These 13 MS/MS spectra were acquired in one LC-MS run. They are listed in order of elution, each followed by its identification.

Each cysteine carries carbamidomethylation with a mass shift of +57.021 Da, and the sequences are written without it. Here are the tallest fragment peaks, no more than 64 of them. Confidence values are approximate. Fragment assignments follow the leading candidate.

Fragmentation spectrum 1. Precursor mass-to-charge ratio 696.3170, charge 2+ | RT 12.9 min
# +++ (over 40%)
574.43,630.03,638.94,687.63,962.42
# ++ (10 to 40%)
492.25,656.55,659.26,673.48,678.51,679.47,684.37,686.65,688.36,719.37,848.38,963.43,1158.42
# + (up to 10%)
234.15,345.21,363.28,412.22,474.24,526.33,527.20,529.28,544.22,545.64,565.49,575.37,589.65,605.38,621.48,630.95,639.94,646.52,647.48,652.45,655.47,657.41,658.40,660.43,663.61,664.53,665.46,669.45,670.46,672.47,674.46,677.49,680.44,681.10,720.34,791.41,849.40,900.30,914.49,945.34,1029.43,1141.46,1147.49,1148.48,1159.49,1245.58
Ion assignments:
234.15	y2+
345.21	y3-H2O+
363.28	y3+
412.22	b4-H2O+
474.24	y4-H2O+
492.25	y4+
526.33	b5-H2O+
527.20	b5-NH3+
544.22	b5+
574.43	y10++
605.38	y5+
630.03	y11-H2O++
638.94	y11++
687.63	precursor-H2O++
719.37	y6+
720.34	y6+ iso1
848.38	y7+
849.40	y7+ iso1
900.30	b8+
945.34	y8-NH3+
962.42	y8+
963.43	y8+ iso1
1029.43	b9+
1141.46	b10-NH3+
1147.49	y10+
1148.48	y10+ iso1
1158.42	b10+
1159.49	b10+ iso1
1245.58	b11+
Match: DEGKNENLEESK
Posterior probability: 0.99
Mass error: -1.3 ppm
Observed mass: 1390.619 Da
Order taken from the database: G3-K4

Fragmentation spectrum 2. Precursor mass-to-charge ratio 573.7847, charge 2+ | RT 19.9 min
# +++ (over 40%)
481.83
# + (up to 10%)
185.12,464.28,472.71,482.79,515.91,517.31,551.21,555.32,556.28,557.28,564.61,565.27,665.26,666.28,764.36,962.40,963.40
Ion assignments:
185.12	b2+
464.28	b5-H2O+
481.83	y9++
564.61	precursor-H2O++
665.26	y6+
666.28	y6+ iso1
764.36	y7+
962.40	y9+
963.40	y9+ iso1
Match: IAPTVSSDDNK
Posterior probability: 0.90
Mass error: -1.4 ppm
Observed mass: 1145.555 Da
Order taken from the database: I1-A2, P3-T4, S6-K11

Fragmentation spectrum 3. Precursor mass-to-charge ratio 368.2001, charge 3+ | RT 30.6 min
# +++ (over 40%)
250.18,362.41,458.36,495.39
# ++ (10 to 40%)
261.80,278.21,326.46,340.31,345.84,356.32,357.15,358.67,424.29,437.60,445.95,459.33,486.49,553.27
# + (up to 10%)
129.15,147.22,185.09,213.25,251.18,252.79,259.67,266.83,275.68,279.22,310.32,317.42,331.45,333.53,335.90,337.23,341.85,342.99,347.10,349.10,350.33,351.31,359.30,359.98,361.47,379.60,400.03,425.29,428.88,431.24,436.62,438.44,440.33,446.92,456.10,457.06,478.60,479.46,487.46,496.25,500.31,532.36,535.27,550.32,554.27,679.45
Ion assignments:
147.22	y1+
213.25	b2+
340.31	b6++
350.33	b3+
362.41	precursor-H2O+++
424.29	y3+
425.29	y3+ iso1
445.95	y7++
486.49	y8-H2O++
495.39	y8++
550.32	b5+
553.27	y4+
554.27	y4+ iso1
679.45	b6+
Match: LVHSLEYNK
Posterior probability: 0.99
Mass error: -3.1 ppm
Observed mass: 1101.578 Da
Order taken from the database: S4-L5, Y7-N8

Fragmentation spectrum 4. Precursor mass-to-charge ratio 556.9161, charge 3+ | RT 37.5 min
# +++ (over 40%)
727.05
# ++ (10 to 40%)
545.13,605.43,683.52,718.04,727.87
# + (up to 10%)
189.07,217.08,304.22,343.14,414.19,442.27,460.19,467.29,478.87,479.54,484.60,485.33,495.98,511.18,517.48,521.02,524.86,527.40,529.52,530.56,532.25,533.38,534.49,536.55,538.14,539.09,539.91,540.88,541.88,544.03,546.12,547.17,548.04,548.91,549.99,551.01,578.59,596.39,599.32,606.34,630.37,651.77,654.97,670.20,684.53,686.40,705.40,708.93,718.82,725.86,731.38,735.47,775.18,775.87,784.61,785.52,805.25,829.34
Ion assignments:
217.08	b2+
442.27	b5-H2O+
460.19	b5+
596.39	y11-H2O++
605.43	y11++
654.97	y12++
683.52	y13++
718.04	y14-H2O++
727.05	y14++
784.61	y15++
Match: TDSGVEFTTTGSHSDK
Posterior probability: 0.99
Mass error: -0.6 ppm
Observed mass: 1667.726 Da
Order taken from the database: E6-K16

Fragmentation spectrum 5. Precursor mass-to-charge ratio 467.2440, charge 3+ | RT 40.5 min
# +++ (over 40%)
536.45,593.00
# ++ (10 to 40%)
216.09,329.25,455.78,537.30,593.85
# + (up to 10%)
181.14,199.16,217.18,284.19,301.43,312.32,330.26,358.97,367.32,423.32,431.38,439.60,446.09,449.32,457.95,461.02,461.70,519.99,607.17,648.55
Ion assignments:
199.16	b2-NH3+
216.09	b2+
329.25	b3+
536.45	y9++
593.00	y10++
Match: SQLPEEDANKLR
Posterior probability: 0.90
Mass error: -0.1 ppm
Observed mass: 1398.710 Da
Order taken from the database: S1-Q2, P4-R12

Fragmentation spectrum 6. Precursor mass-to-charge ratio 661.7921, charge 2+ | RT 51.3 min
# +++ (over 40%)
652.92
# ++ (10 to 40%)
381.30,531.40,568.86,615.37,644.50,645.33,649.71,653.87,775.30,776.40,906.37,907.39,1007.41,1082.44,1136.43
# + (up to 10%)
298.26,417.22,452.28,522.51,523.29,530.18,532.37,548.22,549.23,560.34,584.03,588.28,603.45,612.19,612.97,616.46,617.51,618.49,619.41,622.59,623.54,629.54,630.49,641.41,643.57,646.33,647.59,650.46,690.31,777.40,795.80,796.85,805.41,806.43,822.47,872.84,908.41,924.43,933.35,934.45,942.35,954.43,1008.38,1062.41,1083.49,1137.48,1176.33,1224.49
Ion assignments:
298.26	b3-H2O+
381.30	y3+
417.22	b4+
452.28	y4+
530.18	b5-H2O+
548.22	b5+
568.86	y9++
615.37	y5+
616.46	y5+ iso1
652.92	precursor-H2O++
690.31	b6-H2O+
775.30	y6+
776.40	y6+ iso1
906.37	y7+
907.39	y7+ iso1
924.43	b8-H2O+
942.35	b8+
1007.41	y8+
1008.38	y8+ iso1
1136.43	y9+
1137.48	y9+ iso1
1176.33	b10+
Match: VSETMCYAYAK
Posterior probability: 0.99
Mass error: +1.0 ppm
Observed mass: 1321.570 Da
Order taken from the database: V1-S2, Y9-A10

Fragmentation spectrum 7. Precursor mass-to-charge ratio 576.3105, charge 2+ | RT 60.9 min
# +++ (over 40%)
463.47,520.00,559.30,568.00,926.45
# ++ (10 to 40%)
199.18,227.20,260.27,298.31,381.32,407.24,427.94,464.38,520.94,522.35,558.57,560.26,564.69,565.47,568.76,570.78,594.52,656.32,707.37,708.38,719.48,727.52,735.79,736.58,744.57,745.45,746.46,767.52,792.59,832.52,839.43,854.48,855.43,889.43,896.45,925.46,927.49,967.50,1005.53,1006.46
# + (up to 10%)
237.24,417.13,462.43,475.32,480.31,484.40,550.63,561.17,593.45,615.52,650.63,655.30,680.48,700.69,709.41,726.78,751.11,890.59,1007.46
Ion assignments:
199.18	a2+
227.20	b2+
298.31	b3+
407.24	y3+
427.94	y7++
463.47	y8++
484.40	b5-H2O+
520.00	y9++
522.35	y4+
707.37	y6+
727.52	b7-H2O+
745.45	b7+
746.46	b7+ iso1
854.48	y7+
855.43	y7+ iso1
925.46	y8+
1005.53	b9+
Match: LLAFGKDMEK
Posterior probability: 0.99
Mass error: +0.7 ppm
Observed mass: 1150.606 Da
Order taken from the database: G5-K6, M8-E9

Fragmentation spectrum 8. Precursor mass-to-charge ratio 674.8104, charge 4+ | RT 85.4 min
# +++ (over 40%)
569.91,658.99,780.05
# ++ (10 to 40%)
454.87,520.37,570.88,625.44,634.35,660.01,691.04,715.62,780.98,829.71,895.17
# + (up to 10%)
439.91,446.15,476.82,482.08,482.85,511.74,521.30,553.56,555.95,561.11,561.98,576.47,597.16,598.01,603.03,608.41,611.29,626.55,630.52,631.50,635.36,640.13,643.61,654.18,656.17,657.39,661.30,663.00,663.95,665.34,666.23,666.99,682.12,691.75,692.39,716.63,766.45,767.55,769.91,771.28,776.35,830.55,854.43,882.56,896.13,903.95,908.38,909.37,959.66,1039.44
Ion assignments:
454.87	b9++
520.37	b10++ or y13+++
553.56	y14+++ or y9++
569.91	b11++
625.44	b6+ or b12-H2O++
634.35	b12++
658.99	y11++ or y17+++
691.04	b13++
715.62	y12++
780.05	y13++
829.71	y14++
895.17	y15++
Match: SSHQANPGEMVEIPLNEDEKSTHF
Posterior probability: 0.90
Mass error: -2.2 ppm
Observed mass: 2695.212 Da
Order taken from the database: S1-E9, P14-F24

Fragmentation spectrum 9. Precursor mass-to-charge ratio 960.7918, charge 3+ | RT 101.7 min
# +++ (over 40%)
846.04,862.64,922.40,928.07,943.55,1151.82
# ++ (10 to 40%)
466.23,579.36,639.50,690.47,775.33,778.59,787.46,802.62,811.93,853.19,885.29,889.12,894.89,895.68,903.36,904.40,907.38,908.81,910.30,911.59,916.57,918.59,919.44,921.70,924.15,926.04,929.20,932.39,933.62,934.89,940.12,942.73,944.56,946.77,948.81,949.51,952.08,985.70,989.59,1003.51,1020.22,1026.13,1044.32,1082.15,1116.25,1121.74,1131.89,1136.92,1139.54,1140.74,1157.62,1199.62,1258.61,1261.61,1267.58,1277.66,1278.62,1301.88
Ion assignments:
466.23	y3+
579.36	y4+
639.50	y10++
802.62	b15++
811.93	y13++
862.64	y14++
916.57	b17++
943.55	b9+
944.56	b9+ iso1
1026.13	y17++
1139.54	b11-H2O+
1151.82	b21++
1157.62	b11+
1258.61	b12+
1277.66	y10+
1278.62	y10+ iso1
Match: ATSNQQAELTITDETPMEQNVIYQR
Posterior probability: 0.90
Mass error: -2.5 ppm
Observed mass: 2879.354 Da
Order taken from the database: A1-E8, T10-I11, D13-T15, P16-M17, E18-V21, Y23-R25

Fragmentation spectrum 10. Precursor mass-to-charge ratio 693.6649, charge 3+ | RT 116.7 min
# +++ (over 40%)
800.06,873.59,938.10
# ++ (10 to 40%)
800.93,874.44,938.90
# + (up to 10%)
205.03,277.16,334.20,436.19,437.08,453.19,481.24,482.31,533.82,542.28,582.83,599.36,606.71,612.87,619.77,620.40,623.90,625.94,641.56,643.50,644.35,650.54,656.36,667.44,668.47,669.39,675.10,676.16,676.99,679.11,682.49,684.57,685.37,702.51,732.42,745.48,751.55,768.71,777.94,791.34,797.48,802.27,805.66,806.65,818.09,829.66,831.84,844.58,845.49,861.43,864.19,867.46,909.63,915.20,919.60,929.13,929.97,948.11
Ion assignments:
205.03	b2+
334.20	b3+
481.24	b4+
482.31	b4+ iso1
533.82	y15+++
582.83	y16+++
619.77	y17-H2O+++
643.50	y12++
751.55	y14++
800.06	y15++
873.59	y16++
938.10	y17++
Match: GFEFPSEGSSAALLSWHEK
Posterior probability: 0.90
Mass error: -0.8 ppm
Observed mass: 2077.973 Da
Order taken from the database: G1-F2, S6-E7, G8-K19

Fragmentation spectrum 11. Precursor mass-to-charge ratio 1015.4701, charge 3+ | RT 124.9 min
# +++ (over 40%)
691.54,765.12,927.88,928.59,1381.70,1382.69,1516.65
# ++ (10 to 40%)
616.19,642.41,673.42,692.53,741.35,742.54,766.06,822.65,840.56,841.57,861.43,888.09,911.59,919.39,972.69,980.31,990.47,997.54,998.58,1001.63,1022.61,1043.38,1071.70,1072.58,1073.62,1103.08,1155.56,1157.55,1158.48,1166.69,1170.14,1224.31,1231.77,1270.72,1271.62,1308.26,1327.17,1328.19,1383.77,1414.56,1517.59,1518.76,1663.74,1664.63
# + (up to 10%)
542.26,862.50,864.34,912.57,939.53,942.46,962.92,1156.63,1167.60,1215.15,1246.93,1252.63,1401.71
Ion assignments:
642.41	y6+
691.54	y13++
741.35	y7+
742.54	y7+ iso1
765.12	y14++
822.65	y15++
840.56	y8+
888.09	y16++
911.59	y9+
912.57	y9+ iso1
942.46	b8+
1001.63	y19++
1022.61	y10-H2O+
1043.38	b9+
1155.56	y11+
1156.63	y11+ iso1
1157.55	b11+
1158.48	b11+ iso1
1166.69	y22++
1224.31	y23++
1252.63	b12-H2O+
1270.72	b23++
1327.17	b24++
1381.70	y13+
1382.69	y13+ iso1
1401.71	b13+
1516.65	b14+
1517.59	b14+ iso1
1663.74	b15+
1664.63	b15+ iso1
Match: [-17.0265]-QPMEEDKTTGGIMDFPEDEAVVHLSASK
Posterior probability: 0.99
Mass error: +3.1 ppm
Observed mass: 3043.388 Da
Order taken from the database: Q1-E5, K7-T8, P16-E17, D18-E19, S25-K28

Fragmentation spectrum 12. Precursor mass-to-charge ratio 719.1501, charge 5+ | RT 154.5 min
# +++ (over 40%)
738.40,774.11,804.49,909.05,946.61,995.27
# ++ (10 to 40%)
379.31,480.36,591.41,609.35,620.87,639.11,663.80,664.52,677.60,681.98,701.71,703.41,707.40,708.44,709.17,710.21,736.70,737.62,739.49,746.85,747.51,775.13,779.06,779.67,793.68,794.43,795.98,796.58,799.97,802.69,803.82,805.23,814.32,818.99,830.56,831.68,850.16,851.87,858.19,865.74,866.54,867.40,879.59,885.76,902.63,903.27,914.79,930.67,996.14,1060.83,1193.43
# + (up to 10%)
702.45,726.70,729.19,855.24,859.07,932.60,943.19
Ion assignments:
379.31	y3+
480.36	y4+
609.35	y5+
738.40	y6+
739.49	y6+ iso1
774.11	b14++
830.56	b15++
885.76	b25+++
930.67	b17++
995.27	b18++ or b28+++
1060.83	b19++
1193.43	b22++
Match: ELLHIVGCHSSIEAIAEEMGAHPATSIEETGFR
Posterior probability: 0.90
Mass error: +0.2 ppm
Observed mass: 3590.714 Da
Order taken from the database: E1-A14, A16-E17, E18-M19, G20-H22, P23-T25, S26-I27, G31-R33

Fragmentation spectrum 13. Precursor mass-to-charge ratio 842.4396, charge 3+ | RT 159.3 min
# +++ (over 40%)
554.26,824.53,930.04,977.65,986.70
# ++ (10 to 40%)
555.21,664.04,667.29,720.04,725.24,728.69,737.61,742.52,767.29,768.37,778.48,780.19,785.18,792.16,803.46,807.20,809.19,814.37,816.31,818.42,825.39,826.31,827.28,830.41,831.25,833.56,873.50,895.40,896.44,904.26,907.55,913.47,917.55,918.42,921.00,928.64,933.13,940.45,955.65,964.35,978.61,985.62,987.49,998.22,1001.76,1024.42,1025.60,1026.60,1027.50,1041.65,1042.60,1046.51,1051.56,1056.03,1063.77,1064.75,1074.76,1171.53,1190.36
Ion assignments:
554.26	y4+
555.21	y4+ iso1
667.29	y5+
816.31	b15++
873.50	b16++
895.40	y7+
896.44	y7+ iso1
930.04	b17++
977.65	b18-H2O++ or y17++
986.70	b18++
1024.42	y8+
1025.60	y8+ iso1
1171.53	y9+
1190.36	b21++
Match: IDNDLIDKLGTGVFEDIIPYFK
Posterior probability: 0.90
Mass error: -5.2 ppm
Observed mass: 2524.297 Da
Order taken from the database: I1-V13, P19-F21

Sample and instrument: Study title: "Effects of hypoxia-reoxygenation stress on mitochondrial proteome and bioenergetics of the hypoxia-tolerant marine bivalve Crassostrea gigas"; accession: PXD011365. This sample is of Magallana gigas origin. Recorded for this sample: material: gill mitochondria; extract: phosphoprotein-enriched mitochondrial proteins. Protease: trypsin. Acquired with CID fragmentation. The fragment scans are low resolution (about ±0.5 m/z).